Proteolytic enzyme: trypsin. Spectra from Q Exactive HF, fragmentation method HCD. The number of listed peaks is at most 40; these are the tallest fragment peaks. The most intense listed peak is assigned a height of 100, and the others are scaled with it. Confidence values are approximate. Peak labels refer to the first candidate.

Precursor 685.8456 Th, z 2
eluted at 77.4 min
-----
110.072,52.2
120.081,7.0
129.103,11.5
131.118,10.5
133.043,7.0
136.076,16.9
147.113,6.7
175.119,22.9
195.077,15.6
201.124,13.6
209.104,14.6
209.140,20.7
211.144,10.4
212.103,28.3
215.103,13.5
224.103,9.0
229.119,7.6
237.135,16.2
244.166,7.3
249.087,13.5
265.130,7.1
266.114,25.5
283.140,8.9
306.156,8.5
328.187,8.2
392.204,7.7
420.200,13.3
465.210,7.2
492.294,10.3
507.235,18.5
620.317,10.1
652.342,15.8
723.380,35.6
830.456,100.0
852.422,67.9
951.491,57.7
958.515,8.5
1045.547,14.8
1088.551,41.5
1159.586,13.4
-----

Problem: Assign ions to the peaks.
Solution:
ion	m/z
imm H	110.072
imm Y	136.076
y1	175.119
b2-NH3	195.077
internal VE-CO	201.124
internal AH	209.104
internal HV-CO	209.140
b2	212.103
internal VE	229.119
internal HV	237.135
b3-H2O	265.130
b3-NH3	266.114
b3	283.140
internal PAH	306.156
a4	392.204
b4	420.200
y4-NH3	465.210
y12-NH3 2+	620.317
y6	652.342
y7	723.380
y8	852.422
y9	951.491
y10	1088.551
y11	1159.586

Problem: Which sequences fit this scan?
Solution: NPAHVEAGLYGSR [99%]